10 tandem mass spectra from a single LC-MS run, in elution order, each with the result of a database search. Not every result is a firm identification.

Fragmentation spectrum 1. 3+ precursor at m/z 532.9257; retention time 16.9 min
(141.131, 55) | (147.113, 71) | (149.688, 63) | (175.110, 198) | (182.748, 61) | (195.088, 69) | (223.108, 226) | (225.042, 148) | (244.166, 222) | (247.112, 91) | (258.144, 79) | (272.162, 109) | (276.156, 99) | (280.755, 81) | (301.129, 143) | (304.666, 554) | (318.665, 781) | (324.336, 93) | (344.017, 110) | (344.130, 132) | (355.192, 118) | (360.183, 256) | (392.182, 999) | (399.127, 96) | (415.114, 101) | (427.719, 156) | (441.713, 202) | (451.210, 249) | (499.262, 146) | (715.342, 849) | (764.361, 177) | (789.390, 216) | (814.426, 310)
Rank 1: VRDAGHM[Oxidation]VPMDQPK, 0.90
Peak labels: 392.182 b7++, 715.342 y6, 318.665 b6++, 244.166 y2, 441.713 b8++, 499.262 b5, 344.130 internal PMD, 247.112 internal M[Oxidation]V, 147.113 y1, 195.088 internal GH

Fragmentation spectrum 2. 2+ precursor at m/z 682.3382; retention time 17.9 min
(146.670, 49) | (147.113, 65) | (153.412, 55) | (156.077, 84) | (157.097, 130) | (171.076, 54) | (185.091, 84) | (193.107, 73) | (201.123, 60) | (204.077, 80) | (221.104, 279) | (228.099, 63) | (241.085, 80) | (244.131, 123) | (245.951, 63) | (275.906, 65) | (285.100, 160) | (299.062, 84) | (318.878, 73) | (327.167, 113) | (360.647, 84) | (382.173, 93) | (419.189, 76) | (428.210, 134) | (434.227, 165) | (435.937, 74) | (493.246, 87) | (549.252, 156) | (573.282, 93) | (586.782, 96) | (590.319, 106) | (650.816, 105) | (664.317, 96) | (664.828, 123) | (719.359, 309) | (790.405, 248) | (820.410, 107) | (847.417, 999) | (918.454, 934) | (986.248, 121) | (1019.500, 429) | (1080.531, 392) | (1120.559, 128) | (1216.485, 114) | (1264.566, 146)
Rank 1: VGSTTAGAGIDSAEK, 0.99
Peak labels: 847.417 y9, 918.454 y10, 1019.500 y11, 719.359 y7, 434.227 y4, 549.252 y5, 428.210 b5-H2O, 157.097 b2, 1120.559 y12, 244.131 b3, 327.167 b4-H2O, 147.113 y1

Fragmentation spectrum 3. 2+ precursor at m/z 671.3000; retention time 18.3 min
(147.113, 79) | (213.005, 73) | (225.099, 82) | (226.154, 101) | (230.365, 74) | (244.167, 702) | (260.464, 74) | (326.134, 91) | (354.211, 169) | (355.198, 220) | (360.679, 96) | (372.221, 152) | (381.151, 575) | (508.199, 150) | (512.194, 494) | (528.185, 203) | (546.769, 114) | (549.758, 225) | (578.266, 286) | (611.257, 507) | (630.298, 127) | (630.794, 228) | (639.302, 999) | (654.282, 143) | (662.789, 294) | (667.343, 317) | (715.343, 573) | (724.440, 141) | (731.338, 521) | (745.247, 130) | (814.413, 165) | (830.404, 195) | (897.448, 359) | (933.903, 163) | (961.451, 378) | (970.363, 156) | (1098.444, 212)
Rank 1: DAGHMVPM[Oxidation]DQPK, 0.98
Peak labels: 639.302 p-CH4SO++, 244.167 y2, 381.151 b4, 731.338 y6, 611.257 b6, 512.194 b5, 961.451 y8, 897.448 y8-CH4SO, 667.343 y6-CH4SO, 662.789 p-NH3++, 578.266 y10++, 549.758 y9++, 355.198 y3-NH3, 1098.444 b10, 830.404 y7, 354.211 y3-H2O, 970.363 b9, 372.221 y3, 226.154 y2-H2O, 147.113 y1

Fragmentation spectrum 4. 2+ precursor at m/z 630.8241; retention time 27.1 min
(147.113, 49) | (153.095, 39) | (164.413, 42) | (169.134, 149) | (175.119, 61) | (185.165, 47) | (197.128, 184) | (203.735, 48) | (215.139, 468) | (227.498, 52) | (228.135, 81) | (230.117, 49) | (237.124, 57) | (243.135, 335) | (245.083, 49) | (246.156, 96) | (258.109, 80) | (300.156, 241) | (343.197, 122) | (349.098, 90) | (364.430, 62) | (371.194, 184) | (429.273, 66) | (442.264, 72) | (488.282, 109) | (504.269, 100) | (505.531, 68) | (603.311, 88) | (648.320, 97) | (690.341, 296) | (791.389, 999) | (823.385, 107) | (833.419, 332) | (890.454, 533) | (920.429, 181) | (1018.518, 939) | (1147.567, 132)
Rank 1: LEGAVTSDIEAR, 0.99
Peak labels: 791.389 y7, 1018.518 y10, 890.454 y8, 215.139 a2, 243.135 b2, 690.341 y6, 300.156 b3, 371.194 b4, 1147.567 y11, 343.197 a4, 488.282 y4, 246.156 y2, 603.311 y5, 228.135 internal GAV, 258.109 internal EGA, 175.119 y1

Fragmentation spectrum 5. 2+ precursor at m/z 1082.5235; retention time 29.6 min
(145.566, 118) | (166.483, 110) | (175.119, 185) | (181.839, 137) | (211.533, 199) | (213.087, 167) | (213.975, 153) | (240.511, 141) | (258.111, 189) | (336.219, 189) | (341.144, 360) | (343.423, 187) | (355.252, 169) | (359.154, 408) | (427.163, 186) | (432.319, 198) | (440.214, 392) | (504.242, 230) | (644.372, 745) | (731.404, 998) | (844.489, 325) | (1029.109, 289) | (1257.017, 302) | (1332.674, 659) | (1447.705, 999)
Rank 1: AGETVSTADGTTNDISPTTVAR, 0.90
Peak labels: 1447.705 y14, 731.404 y7, 644.372 y6, 1332.674 y13, 359.154 b4, 440.214 b5-H2O, 341.144 b4-H2O, 844.489 y8, 258.111 b3, 175.119 y1

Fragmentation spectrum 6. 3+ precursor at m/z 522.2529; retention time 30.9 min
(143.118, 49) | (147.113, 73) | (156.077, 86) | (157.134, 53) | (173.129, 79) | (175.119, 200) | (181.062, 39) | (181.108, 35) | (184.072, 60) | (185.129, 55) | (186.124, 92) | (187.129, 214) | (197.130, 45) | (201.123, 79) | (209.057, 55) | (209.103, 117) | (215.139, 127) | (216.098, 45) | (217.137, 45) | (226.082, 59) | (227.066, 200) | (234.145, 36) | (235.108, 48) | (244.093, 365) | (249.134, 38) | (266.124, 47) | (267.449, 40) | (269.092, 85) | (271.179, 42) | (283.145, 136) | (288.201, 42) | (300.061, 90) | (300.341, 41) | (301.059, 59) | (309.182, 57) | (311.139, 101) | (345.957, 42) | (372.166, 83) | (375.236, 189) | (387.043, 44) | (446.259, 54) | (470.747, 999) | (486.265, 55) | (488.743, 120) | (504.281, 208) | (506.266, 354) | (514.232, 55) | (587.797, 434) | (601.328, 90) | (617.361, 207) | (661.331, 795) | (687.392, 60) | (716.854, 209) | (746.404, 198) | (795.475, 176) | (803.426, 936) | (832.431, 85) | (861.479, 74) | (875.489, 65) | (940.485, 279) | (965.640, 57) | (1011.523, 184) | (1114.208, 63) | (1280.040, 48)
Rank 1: DQFYAHGEIESIR, 0.99
Peak labels: 470.747 y8++, 803.426 y7, 661.331 y11++, 587.797 y10++, 244.093 b2, 506.266 y9++, 940.485 y8, 504.281 y4, 617.361 y5, 227.066 b2-NH3, 175.119 y1, 746.404 y6, 375.236 y3, 1011.523 y9, 283.145 internal FY-CO, 209.103 internal AH, 311.139 internal FY, 372.166 internal YAH, 201.123 internal SI, 173.129 internal SI-CO, 226.082 b2-H2O, 309.182 y5++, 486.265 y4-H2O, 235.108 internal YA, 266.124 internal AHG, 216.098 a2, 271.179 y2-NH3, 288.201 y2, 181.108 internal AH-CO

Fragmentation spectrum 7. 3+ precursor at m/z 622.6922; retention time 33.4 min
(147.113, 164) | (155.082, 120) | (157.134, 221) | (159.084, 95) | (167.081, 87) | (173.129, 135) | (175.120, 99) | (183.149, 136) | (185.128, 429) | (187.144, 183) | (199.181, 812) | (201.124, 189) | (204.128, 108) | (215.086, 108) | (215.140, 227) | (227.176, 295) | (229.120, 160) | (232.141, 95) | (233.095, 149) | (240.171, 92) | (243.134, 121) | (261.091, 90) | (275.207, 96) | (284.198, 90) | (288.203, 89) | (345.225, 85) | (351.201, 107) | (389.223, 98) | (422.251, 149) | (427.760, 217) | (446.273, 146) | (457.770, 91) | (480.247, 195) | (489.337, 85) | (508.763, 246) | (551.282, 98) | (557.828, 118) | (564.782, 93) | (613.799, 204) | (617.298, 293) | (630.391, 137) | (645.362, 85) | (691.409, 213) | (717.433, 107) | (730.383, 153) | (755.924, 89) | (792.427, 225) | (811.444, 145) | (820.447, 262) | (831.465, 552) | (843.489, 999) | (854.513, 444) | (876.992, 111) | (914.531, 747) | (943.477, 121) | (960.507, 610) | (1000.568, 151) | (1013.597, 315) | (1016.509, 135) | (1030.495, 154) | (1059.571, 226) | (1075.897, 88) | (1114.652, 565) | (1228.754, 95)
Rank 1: IIEEGPITVAPQETIKK, 0.99
Peak labels: 843.489 y7, 199.181 a2, 914.531 y8, 1114.652 y10, 1013.597 y9, 227.176 b2, 820.447 y15++, 691.409 y13++, 147.113 y1, 422.251 y7++, 811.444 y15-H2O++, 557.828 y10++, 876.992 y16++, 275.207 y2, 457.770 y8++, 755.924 y14++, 489.337 y4
Likely interfering peptide: ALVENSAITLGR [z=2] - 175.120 y1, 185.128 b2, 232.141 y2, 284.198 b3, 345.225 y3, 446.273 y4, 630.391 y6, 831.465 y8, 960.507 y9

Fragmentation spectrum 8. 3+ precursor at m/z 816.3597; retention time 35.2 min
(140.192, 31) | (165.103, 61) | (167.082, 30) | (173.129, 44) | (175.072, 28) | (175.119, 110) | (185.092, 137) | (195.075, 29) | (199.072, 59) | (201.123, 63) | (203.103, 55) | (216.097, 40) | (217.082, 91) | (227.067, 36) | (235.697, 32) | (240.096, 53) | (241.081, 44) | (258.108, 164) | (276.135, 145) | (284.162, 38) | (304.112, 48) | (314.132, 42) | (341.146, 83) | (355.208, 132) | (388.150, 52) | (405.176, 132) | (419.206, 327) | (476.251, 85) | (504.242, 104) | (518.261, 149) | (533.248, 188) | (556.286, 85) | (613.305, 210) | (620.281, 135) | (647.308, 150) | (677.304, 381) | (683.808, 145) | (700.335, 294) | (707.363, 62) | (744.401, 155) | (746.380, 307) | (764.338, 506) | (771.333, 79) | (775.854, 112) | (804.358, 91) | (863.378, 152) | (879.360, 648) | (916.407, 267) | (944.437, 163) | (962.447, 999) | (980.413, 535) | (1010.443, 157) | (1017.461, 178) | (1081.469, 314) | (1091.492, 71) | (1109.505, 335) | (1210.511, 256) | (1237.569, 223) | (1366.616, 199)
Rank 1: VPSGYLESEFQETTDSGSNPM[Oxidation]R, 0.98
Peak labels: 962.447 b9, 879.360 y8, 980.413 y9, 764.338 y7, 677.304 y6, 1109.505 b10, 419.206 y3, 1081.469 y10, 746.380 b7, 700.335 y7-CH4SO, 916.407 y9-CH4SO, 1210.511 y11, 1237.569 b11, 613.305 y6-CH4SO, 1366.616 b12, 533.248 y4, 1017.461 y10-CH4SO, 258.108 internal QE, 944.437 b9-H2O, 647.308 internal PSGYLE, 518.261 internal PSGYL, 276.135 internal FQ, 185.092 internal PS, 620.281 y5, 405.176 internal EFQ, 355.208 y3-CH4SO, 175.119 y1, 504.242 b5, 217.082 internal ES, 476.251 a5, 556.286 y5-CH4SO, 1091.492 b10-H2O, 199.072 internal ES-H2O, 203.103 internal TT, 240.096 internal QE-H2O, 304.112 internal TDS, 284.162 b3, 167.082 internal PS-H2O

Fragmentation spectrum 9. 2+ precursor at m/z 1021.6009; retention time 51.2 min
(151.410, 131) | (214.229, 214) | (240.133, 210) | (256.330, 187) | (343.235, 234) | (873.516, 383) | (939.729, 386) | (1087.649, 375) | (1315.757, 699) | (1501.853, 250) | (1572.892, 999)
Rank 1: LGSIVSGIIDTITSQAVIVR, 0.60 / anything else, 0.40
Peak labels: 1572.892 y15, 1315.757 y12, 873.516 y8, 1087.649 y10, 240.133 b3-H2O

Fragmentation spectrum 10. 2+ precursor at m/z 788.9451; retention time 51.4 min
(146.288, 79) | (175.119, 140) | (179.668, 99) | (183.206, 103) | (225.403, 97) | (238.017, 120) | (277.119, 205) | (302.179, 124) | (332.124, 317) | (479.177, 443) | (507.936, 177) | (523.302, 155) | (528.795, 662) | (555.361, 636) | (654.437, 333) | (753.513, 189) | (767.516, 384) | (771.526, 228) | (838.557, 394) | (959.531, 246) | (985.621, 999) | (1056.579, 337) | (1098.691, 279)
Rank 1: DSFEIFALVPGLLR, 0.99
Peak labels: 985.621 y9, 555.361 y5, 479.177 b4, 838.557 y8, 767.516 y7, 654.437 y6, 332.124 b3-H2O, 277.119 internal FE, 175.119 y1

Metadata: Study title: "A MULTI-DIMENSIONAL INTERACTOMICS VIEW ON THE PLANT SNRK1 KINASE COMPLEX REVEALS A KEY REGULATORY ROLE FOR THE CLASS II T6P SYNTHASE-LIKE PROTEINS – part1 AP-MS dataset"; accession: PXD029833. In terms of species, the sample is from Arabidopsis thaliana. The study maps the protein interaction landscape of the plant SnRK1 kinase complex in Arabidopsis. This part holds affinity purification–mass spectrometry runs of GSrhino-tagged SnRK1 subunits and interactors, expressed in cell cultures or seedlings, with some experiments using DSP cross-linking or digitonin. Protease for the digest: trypsin.